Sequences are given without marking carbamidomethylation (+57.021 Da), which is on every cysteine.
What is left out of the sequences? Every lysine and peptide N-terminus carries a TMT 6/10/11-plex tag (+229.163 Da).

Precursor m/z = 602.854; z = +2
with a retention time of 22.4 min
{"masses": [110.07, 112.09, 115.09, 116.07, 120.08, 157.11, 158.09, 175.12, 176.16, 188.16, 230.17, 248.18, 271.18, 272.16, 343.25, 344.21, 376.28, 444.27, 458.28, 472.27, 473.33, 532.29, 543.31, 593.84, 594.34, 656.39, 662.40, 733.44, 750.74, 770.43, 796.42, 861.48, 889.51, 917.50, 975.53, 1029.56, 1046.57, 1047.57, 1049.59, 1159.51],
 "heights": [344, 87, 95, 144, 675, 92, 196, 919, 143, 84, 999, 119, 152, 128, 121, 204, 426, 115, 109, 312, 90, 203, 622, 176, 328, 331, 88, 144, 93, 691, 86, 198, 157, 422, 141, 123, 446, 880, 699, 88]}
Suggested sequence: NQAINFLR 99%
Modifications: only the fixed ones
Explained intensity: 62%
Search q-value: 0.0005
Annotated peaks:
112.09	immonium R-NH3
120.08	immonium F
157.11	y1-H2O
158.09	y1-NH3
175.12	y1
230.17	tag ion
271.18	y2-NH3
344.21	b1
444.27	a2
472.27	b2
532.29	y4-NH3
543.31	b3
593.84	precursor-H2O²⁺
594.34	precursor-NH3²⁺
656.39	b4
662.40	y5
733.44	y6
770.43	b5
861.48	y7
889.51	a6
917.50	b6

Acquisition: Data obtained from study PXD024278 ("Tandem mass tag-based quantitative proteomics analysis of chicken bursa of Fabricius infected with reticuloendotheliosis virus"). Organism of origin: Gallus gallus. Recorded for this sample: strain: specific-pathogen-free chicken; material: bursa of Fabricius; fraction: 8. Proteins were subjected to digestion with trypsin. Instrument and fragmentation method: Q Exactive Plus, HCD.